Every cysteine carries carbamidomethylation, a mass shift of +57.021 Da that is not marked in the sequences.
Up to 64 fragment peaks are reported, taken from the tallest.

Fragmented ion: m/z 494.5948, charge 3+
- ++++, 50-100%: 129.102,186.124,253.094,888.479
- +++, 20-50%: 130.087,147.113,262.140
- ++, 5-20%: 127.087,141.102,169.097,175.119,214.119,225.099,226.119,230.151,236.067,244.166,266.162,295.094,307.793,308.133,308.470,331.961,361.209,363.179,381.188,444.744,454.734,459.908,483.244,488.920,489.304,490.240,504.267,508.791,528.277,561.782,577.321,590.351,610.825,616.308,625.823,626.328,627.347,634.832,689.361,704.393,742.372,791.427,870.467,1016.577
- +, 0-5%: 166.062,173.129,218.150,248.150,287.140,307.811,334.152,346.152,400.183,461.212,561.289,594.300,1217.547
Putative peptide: NVN[+0.9840]HKPSNTKVDK, very strong, 99%
PTMs: deamidation on N3
Monoisotopic mass: 1480.7634 Da
Matched intensity: 73%
Precursor neutral mass: 1480.763 Da
Stretches of unproven order: N1-V2
Peak annotations: 129.102 -> y1-H2O; 130.087 -> y1-NH3; 147.113 -> y1; 186.124 -> a2; 214.119 -> b2; 225.099 -> internal N[+0.9840]H-CO; 230.151 -> internal TK; 253.094 -> internal N[+0.9840]H; 262.140 -> y2; 266.162 -> internal HK; 361.209 -> y3; 381.188 -> internal N[+0.9840]HK; 400.183 -> internal PSNT; 444.744 -> y8 2+; 488.920 -> p-NH3 3+; 489.304 -> y4; 508.791 -> y9 2+; 528.277 -> internal PSNTK; 561.289 -> b10 2+; 577.321 -> y10 2+; 590.351 -> y5; 594.300 -> b5; 610.825 -> b11 2+; 625.823 -> y11-H2O 2+; 626.328 -> y11-H2O 2+ isotope; 627.347 -> internal PSNTKV; 634.832 -> y11 2+; 704.393 -> y6; 791.427 -> y7; 870.467 -> y8-H2O; 888.479 -> y8; 1016.577 -> y9

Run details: Sampled organism(s): Homo sapiens. Conditions of this sample: clinical group: histologically normal; time: fetal; material: gut; extract: basic reversed-phase peptide fractionation; method: basic reversed-phase fractionation, LTQ Orbitrap Elite; fraction: 04. For these spectra the fragmentation method was HCD.